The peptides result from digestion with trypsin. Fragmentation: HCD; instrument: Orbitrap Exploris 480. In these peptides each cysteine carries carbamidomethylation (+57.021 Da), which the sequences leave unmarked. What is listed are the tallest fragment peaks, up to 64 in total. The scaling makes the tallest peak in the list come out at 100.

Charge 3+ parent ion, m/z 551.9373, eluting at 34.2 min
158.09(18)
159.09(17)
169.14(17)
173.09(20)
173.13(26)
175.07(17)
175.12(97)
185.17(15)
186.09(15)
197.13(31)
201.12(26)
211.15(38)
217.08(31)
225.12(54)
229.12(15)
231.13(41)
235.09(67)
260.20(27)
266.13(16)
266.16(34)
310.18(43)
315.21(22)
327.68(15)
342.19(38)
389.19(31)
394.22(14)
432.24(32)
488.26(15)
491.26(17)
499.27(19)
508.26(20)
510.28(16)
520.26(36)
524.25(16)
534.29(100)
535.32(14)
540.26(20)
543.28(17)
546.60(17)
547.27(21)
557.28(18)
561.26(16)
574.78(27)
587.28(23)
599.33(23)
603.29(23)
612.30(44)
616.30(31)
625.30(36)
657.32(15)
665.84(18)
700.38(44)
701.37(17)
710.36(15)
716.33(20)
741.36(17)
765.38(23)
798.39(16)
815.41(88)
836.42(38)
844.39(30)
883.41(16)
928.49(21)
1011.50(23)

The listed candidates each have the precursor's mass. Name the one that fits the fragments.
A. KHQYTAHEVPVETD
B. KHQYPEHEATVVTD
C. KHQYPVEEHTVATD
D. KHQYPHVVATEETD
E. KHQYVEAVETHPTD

Which one? C, KHQYPVEEHTVATD. b and y ion matches: 5 for A, 6 for B, 9 for C, 6 for D and 5 for E.

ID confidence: 99%
Peak annotations: 235.09 -> y2 +TD | 266.16 -> b2 +KH | 394.22 -> b3 +Q | 557.28 -> b4 +Y | 327.68 -> b5(2+) +P | 1011.50 -> b8 +VEE | 574.78 -> b9(2+) +H | 625.30 -> b10(2+) +T | 710.36 -> b12(2+) +VA | 217.08 -> y2-H2O | 540.26 -> b4-NH3 | 616.30 -> b10-H2O(2+) | 665.84 -> b11-H2O(2+)